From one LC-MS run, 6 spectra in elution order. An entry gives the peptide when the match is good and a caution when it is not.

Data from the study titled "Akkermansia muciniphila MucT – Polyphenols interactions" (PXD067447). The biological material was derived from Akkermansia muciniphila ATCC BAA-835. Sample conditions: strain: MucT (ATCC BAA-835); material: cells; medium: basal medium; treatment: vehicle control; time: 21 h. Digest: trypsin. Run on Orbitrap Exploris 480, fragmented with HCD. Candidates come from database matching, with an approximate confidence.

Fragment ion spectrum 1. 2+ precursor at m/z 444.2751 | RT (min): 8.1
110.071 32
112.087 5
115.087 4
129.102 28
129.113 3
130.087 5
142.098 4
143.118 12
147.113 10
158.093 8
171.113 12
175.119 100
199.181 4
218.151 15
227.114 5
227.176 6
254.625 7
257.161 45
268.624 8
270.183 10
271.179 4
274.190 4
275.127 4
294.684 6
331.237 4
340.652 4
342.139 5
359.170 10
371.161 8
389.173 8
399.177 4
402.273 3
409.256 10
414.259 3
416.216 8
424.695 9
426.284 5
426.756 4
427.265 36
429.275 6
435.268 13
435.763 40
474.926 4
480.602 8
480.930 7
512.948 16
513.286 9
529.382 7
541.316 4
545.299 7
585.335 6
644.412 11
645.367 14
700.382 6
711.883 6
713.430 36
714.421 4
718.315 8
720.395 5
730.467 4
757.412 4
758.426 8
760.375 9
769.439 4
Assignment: no confident match
Measured neutral mass: 886.536 Da

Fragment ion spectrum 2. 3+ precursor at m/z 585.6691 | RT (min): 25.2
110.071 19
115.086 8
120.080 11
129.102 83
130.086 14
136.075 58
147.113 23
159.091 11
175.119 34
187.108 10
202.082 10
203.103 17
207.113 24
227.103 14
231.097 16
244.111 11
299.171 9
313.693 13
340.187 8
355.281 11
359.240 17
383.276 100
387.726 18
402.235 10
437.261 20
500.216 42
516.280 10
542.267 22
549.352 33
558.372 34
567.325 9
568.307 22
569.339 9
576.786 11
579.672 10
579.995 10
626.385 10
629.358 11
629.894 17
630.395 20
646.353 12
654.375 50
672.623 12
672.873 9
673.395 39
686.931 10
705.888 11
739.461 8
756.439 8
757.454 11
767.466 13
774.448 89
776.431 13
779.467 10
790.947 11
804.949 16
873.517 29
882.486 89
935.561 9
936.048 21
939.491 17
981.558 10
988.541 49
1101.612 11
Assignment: unassigned
Measured neutral mass: 1753.985 Da

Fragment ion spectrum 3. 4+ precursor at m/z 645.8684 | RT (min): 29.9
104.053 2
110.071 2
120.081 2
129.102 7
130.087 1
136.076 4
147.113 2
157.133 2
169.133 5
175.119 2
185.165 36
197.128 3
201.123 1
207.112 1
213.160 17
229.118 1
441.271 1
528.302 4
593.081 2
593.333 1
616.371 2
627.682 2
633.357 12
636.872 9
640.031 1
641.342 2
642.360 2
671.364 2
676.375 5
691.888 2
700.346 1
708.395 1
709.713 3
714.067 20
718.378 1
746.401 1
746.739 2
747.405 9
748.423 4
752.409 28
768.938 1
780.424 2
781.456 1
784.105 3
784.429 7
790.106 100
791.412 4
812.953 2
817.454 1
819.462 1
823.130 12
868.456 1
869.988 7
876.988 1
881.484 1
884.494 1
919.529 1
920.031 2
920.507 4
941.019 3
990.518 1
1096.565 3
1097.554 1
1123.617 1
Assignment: LVLDIEPGSRLDAIREGVRSGSIK
Chance of being right: 90%
Runners-up: none found
Mass error: +1.9 ppm; Protein match: Ferredoxin (Amuc_1611, B2ULY7); Measured neutral mass: 2579.444 Da
Fragment ions:
- y1-H2O, 129.10
- y1-NH3, 130.09
- y1, 147.11
- a2, 185.17
- SI internal, 201.12
- b2, 213.16
- LD internal, 229.12
- b4, 441.27
- b16^3, 593.33
- y18^3, 633.36
- y12^2, 636.87
- y19^3, 676.38
- y20^3, 714.07
- y21^3, 752.41
- y22^3, 790.11
- b8-H2O, 819.46
- y23^3, 823.13
- y18-NH3^2, 941.02

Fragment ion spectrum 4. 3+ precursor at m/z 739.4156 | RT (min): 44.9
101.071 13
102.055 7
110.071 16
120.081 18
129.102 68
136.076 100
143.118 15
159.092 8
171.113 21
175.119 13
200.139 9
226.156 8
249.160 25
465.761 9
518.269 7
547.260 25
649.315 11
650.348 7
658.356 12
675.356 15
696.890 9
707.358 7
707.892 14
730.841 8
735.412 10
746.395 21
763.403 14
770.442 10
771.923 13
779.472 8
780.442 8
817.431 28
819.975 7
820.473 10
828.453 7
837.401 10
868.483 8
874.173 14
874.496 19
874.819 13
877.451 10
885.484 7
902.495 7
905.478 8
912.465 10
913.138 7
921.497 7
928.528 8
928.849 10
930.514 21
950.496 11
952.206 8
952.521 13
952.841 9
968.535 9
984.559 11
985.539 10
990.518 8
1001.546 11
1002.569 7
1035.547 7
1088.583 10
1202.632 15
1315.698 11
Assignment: no peptide assigned
Measured neutral mass: 2215.225 Da

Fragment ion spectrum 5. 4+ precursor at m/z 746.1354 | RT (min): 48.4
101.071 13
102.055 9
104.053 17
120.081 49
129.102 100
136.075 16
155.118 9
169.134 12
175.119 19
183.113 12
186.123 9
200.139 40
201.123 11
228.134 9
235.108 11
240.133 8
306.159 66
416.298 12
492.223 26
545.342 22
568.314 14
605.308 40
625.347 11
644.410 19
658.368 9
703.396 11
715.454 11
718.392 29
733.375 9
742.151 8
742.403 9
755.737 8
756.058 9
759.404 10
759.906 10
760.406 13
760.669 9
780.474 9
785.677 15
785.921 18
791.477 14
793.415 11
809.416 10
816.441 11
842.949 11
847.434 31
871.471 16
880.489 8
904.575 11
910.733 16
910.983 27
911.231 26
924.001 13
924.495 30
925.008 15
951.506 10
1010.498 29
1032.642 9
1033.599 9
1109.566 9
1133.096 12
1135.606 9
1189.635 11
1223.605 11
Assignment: unknown
Measured neutral mass: 2980.512 Da

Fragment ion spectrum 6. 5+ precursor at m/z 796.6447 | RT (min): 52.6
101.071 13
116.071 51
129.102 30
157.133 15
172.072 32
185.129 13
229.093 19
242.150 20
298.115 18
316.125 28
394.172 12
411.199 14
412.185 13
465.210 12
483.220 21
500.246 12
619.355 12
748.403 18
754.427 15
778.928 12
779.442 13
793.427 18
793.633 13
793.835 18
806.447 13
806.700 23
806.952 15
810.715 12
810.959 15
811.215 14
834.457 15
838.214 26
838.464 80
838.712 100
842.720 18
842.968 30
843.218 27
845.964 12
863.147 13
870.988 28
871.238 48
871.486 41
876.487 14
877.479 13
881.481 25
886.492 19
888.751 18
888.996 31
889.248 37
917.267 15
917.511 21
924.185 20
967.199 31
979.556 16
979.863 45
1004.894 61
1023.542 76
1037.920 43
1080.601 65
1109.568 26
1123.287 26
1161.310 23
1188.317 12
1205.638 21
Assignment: no peptide assigned
Measured neutral mass: 3978.187 Da